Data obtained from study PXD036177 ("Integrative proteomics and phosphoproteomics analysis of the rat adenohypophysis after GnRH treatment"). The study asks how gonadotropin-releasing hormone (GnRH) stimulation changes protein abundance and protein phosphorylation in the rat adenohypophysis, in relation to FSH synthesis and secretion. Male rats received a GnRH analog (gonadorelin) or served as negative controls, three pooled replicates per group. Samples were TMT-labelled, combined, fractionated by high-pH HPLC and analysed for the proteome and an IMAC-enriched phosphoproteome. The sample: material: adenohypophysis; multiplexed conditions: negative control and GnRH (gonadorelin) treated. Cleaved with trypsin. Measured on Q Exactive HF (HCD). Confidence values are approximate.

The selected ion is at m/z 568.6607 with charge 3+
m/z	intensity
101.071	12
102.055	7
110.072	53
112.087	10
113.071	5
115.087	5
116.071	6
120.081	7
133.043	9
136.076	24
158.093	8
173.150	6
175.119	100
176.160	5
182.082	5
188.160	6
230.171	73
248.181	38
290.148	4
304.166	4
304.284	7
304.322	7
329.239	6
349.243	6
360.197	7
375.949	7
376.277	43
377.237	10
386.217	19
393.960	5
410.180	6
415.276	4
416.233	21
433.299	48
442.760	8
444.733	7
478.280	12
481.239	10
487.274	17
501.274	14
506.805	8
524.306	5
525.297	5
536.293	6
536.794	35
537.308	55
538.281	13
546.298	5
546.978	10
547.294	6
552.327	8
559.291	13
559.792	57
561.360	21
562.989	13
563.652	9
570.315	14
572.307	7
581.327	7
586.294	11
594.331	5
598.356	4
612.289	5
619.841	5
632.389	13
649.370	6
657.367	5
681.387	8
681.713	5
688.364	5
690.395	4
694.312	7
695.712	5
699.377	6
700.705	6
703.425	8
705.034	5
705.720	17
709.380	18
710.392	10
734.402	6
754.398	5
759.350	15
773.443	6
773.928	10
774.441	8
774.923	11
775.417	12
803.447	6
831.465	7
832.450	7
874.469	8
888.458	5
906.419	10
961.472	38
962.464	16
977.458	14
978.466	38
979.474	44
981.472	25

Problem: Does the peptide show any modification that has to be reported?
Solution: Yes, list a TMT 6/10/11-plex tag on the N-terminus and a TMT 6/10/11-plex tag on K12.

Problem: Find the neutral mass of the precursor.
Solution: Subtract 1.00728 from the m/z and multiply the result by 3: 1702.960 Da.

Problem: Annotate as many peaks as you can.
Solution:
376.28,y1
433.30,y2
561.36,y3
632.39,y4
703.43,y5
888.46,b6
444.73,b6^2
501.27,b7^2
536.79,b8^2
572.31,b9^2
699.38,b4-H2O
562.99,precursor-NH3^3
101.07,immonium Q
102.06,immonium E
112.09,immonium R-NH3
230.17,cleaved tag

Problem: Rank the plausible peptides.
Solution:
- [TMT6plex]-RAEMNGLAAQGK[TMT6plex] (prob. 99%)

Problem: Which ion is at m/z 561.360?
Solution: Ion y3 is the peak at m/z 561.360: the last 3 residues (QGK), charge 1+.

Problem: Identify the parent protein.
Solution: Fructose-bisphosphate aldolase C (Aldoc, P09117), residues 331 to 342.

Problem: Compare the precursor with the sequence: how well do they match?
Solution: Calc. m/z 568.6591, error +2.8 ppm.

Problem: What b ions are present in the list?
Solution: b6, b7, b8 and b9.